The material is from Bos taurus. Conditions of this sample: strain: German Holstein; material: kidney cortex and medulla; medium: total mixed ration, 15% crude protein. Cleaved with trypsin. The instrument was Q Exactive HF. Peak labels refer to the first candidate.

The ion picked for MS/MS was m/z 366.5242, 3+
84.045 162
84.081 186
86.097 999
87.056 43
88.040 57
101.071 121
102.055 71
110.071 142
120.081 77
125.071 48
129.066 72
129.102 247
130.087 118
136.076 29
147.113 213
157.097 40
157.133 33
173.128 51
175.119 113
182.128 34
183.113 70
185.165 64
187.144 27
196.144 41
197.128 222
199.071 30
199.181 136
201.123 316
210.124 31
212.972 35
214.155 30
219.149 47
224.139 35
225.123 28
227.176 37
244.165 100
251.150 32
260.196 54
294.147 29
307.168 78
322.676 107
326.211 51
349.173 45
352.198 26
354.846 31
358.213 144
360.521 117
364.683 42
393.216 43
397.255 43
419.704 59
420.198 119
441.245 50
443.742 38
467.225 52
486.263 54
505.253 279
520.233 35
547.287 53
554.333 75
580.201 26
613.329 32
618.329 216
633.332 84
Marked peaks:
147.113: y(1) +K
260.196: y(2) +I
397.255: y(3) +H
613.329: y(5) +SE
307.168: y(5)^2
364.683: y(6)^2 +D
129.102: y(1)-H2O
130.087: y(1)-NH3
419.704: y(7)-H2O^2
420.198: y(7)-NH3^2
224.139: b(2)-H2O
225.123: b(2)-NH3
352.198: b(3)-H2O
467.225: b(4)-H2O
101.071: a(1)
214.155: a(2)
360.521: parent-H2O^3
84.045: imm(E-H2O)
84.081: imm(K-NH3)
86.097: imm(L/I)
88.040: imm(D)
102.055: imm(E)
110.071: imm(H)
Match: QIQDSEHIK - 99%
Modifications: none; Molecular formula: C46H76N14O17; Calculated monoisotopic mass: 1096.5513 Da; Bond coverage: 5 of 8; Species: Bos taurus; Measured neutral mass: 1096.551 Da; Order taken from the database: Q1-Q3, S5-E6